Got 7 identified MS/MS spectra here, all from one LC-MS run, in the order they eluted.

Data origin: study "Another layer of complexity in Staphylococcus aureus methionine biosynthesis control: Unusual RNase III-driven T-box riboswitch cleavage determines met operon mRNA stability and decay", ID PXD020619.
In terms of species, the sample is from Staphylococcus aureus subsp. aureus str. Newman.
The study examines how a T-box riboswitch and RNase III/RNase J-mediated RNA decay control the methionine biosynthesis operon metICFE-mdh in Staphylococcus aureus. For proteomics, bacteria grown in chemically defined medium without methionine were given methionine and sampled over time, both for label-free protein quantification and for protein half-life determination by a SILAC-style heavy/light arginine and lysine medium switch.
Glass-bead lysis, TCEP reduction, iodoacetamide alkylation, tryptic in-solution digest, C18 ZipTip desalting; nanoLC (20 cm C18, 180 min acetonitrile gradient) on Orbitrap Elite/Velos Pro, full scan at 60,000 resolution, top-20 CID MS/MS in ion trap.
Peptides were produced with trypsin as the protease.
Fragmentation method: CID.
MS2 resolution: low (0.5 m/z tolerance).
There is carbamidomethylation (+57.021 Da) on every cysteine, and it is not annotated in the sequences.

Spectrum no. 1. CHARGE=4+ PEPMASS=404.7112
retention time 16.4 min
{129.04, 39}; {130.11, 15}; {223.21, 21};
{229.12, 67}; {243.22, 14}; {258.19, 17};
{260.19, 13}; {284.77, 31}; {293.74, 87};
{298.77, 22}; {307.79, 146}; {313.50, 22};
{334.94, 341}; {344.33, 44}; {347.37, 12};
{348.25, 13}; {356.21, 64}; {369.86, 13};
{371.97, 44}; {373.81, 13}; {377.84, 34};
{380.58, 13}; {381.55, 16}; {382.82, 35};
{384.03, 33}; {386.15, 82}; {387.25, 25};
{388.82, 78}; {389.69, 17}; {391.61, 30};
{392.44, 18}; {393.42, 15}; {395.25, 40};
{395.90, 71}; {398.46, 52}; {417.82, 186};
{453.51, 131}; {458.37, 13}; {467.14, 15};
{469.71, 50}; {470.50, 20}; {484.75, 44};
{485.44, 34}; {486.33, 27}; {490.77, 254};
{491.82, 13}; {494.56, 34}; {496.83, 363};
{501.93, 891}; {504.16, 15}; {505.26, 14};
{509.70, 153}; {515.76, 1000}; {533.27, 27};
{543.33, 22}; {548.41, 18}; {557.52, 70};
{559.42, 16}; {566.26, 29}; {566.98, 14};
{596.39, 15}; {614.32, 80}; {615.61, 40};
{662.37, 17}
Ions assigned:
mz,ion
129.04,b2
307.79,b6 2+
334.94,y8 3+
356.21,b7 2+
386.15,b4
387.25,b4 13C
417.82,y6 2+
453.51,y7 2+
485.44,b5
490.77,y12-H2O 3+
496.83,y12 3+
501.93,y8 2+
509.70,y13-H2O 3+
515.76,y13 3+
566.26,y9 2+
614.32,b6
Best match: AGEKVEPAM[Oxidation]IENRR (0.99)
Theoretical neutral mass: 1614.8148 Da
Bonds covered: 7 of 13

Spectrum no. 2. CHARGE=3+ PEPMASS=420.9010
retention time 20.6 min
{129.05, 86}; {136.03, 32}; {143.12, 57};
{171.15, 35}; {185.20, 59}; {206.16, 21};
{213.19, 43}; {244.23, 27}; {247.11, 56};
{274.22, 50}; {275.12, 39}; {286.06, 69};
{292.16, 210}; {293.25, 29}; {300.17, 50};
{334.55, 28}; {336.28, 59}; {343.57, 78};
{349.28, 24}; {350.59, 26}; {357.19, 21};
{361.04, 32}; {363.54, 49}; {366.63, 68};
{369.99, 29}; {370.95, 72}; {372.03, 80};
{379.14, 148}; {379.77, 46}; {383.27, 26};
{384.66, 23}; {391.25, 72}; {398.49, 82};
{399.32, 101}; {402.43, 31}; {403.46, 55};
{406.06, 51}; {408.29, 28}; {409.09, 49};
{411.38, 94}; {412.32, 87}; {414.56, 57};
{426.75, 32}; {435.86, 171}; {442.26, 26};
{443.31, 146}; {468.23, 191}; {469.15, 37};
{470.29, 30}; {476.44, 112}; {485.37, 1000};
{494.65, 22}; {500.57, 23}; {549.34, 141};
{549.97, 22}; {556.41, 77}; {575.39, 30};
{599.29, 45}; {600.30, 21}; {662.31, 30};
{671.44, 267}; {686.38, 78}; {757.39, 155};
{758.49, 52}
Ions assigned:
mz,ion
274.22,y2
292.16,b2
300.17,y5 2+
379.14,y7 2+
391.25,b3
411.38,y3
435.86,y8 2+
468.23,y4
469.15,y4 13C
485.37,y9 2+
549.34,y10 2+
575.39,b5
599.29,y5
600.30,y5 13C
662.31,b6
686.38,y6
757.39,y7
758.49,y7 13C
Best match: YKVIASMGHVR (0.99)
Theoretical neutral mass: 1259.6809 Da
Bonds covered: 9 of 10

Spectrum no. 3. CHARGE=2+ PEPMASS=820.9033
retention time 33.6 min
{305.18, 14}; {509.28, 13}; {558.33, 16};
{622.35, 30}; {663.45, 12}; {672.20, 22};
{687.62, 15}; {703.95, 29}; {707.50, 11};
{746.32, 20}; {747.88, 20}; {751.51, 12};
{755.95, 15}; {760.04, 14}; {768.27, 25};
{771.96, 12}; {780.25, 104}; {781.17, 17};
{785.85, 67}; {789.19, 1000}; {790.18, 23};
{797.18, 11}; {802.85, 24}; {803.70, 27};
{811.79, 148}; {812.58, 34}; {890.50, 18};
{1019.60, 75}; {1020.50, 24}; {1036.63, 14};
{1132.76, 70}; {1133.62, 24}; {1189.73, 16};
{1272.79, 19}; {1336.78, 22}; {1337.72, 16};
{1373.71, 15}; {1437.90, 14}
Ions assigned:
mz,ion
622.35,y6
703.95,y12 2+
747.88,b13 2+
785.85,y13 2+
811.79,prec-H2O 2+
1132.76,b9
1133.62,b9 13C
1189.73,b10
1336.78,b11
1337.72,b11 13C
Best match: AYLQEREELGM[Oxidation]TGK (0.99)
Theoretical neutral mass: 1639.7876 Da
Bonds covered: 7 of 13

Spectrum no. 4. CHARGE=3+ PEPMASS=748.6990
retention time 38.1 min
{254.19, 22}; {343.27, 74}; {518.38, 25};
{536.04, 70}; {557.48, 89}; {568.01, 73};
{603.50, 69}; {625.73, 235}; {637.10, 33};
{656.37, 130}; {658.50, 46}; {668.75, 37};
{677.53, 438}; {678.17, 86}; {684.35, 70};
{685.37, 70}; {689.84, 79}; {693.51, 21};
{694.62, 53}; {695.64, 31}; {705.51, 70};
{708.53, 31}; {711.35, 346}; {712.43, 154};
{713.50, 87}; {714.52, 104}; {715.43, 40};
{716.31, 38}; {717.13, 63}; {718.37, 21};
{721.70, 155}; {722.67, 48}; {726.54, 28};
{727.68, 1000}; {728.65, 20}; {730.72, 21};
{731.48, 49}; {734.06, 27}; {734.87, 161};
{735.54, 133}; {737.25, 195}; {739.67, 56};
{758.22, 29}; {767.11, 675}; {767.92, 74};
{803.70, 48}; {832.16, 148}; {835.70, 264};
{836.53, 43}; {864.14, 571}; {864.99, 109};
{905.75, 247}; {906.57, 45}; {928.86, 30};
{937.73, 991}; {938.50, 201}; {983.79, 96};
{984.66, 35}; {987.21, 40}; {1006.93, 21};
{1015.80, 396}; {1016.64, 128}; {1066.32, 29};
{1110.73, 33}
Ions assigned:
mz,ion
518.38,b5
557.48,y15 3+ or b6-H2O
568.01,y10 2+
625.73,y11 2+ or y17 3+
668.75,y12 2+
677.53,y19 3+
711.35,y20 3+
735.54,y7
767.11,y14 2+
835.70,y15 2+
864.14,y16 2+
937.73,y17 2+
1015.80,y19 2+
1066.32,y20 2+
1110.73,b11
Best match: LTGVFGHPVSDRENSM[Oxidation]TAGPR (0.99)
Theoretical neutral mass: 2243.0753 Da
Bonds covered: 9 of 20

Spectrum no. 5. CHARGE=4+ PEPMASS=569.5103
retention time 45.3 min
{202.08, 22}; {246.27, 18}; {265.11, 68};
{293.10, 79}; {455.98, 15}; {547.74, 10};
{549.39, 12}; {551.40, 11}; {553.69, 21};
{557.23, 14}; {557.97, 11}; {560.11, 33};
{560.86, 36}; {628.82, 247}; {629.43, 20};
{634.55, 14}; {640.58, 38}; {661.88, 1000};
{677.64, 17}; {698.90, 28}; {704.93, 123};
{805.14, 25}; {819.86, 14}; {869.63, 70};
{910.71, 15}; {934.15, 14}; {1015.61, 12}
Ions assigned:
mz,ion
265.11,a2
293.10,b2
560.11,b5-H2O
628.82,y16 3+
661.88,y17 3+
704.93,y18 3+
Best match: YEVGEGM[Oxidation]EKREENFADEVK (0.90)
Theoretical neutral mass: 2274.0110 Da
Bonds covered: 3 of 18

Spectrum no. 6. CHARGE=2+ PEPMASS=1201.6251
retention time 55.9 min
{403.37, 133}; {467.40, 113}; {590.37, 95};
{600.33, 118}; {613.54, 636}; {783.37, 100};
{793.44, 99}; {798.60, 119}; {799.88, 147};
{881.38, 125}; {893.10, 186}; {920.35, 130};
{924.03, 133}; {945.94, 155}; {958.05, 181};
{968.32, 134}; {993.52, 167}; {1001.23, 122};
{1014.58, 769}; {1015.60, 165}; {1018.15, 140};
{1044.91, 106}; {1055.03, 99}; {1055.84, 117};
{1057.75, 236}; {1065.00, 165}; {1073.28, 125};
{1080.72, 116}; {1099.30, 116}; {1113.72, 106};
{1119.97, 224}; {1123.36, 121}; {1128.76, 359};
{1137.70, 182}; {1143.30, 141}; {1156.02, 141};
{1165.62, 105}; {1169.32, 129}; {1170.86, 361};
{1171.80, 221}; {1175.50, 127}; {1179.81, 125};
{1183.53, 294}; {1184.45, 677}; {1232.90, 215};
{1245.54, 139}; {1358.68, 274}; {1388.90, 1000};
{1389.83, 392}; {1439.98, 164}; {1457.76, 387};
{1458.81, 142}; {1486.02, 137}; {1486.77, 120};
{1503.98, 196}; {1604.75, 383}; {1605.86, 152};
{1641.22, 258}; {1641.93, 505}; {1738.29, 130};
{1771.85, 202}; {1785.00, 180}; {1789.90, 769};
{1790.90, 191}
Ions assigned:
mz,ion
403.37,y4
590.37,a6
600.33,b6-H2O
613.54,y6
798.60,y8
893.10,y18 2+
1014.58,b10
1015.60,b10 13C
1044.91,y10
1073.28,y21 2+
1128.76,b23 2+
1232.90,y12
1358.68,b14
1388.90,y14
1389.83,y14 13C
1457.76,b15
1458.81,b15 13C
1503.98,y15
1604.75,b16
1605.86,b16 13C
1771.85,b18-H2O
1785.00,y18
1789.90,b18
1790.90,b18 13C
Best match: GTVCSLGSHDGVGMVFGKPIAGKK (0.99)
Theoretical neutral mass: 2401.2246 Da
Bonds covered: 11 of 23

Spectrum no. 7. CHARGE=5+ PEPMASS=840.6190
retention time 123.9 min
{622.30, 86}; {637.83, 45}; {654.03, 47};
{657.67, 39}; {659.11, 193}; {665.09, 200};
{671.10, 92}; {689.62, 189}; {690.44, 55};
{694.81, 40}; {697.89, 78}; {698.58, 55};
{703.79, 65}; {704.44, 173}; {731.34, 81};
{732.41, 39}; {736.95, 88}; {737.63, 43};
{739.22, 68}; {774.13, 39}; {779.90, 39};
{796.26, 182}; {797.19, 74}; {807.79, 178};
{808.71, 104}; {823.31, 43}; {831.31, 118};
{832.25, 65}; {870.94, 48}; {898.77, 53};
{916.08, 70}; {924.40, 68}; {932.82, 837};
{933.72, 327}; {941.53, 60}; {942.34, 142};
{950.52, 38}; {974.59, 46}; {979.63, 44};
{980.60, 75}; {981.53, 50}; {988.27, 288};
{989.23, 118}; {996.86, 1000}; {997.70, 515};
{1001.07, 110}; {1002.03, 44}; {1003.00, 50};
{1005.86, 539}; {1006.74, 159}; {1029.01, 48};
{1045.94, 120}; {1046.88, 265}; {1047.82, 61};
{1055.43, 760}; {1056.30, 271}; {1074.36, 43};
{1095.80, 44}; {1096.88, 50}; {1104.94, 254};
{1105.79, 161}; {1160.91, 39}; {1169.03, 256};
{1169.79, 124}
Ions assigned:
mz,ion
689.62,y11 2+
731.34,y5
732.41,y5 13C
736.95,b20 3+
980.60,b9
981.53,b9 13C
1005.86,b18 2+
1045.94,y17 2+ or b19-H2O 2+
1055.43,b19 2+
1104.94,b20 2+
1169.03,b21 2+
Best match: VTNSITHNISQNEDKISQVVQWSNVAM[Oxidation]EIADKWQNR (0.90)
Theoretical neutral mass: 4198.0502 Da
Bonds covered: 7 of 35